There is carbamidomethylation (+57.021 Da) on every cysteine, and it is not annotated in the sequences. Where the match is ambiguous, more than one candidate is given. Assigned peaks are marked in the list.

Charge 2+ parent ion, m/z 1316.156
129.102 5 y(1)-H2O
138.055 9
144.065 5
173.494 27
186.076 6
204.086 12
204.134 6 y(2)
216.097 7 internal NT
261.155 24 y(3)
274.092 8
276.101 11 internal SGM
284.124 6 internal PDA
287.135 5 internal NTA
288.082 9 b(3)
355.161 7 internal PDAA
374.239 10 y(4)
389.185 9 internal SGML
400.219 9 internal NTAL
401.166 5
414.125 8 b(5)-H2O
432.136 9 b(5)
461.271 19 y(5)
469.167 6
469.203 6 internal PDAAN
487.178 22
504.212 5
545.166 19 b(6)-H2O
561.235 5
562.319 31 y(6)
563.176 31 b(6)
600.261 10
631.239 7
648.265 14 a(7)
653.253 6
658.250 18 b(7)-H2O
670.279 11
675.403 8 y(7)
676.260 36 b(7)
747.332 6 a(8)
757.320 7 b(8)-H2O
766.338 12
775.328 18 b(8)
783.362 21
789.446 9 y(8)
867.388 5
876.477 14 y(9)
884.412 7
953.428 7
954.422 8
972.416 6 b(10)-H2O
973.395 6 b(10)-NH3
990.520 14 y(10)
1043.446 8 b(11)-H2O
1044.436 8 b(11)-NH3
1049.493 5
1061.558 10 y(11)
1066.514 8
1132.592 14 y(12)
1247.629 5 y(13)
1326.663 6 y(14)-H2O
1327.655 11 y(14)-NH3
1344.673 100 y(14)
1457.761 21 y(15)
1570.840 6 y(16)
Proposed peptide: N[+0.9840]GDSGMLVNTALLPDAANSNITSIGGK
Estimated probability: 0.98
Calculated mass: 2630.2858 Da
Explained intensity: 73%
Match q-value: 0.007
Residues the ladder does not order: N1-D3, S4-G5, N9-A11, G26-K27

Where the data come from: enzyme=trypsin. Mass spectrometer Orbitrap Fusion, fragmentation HCD.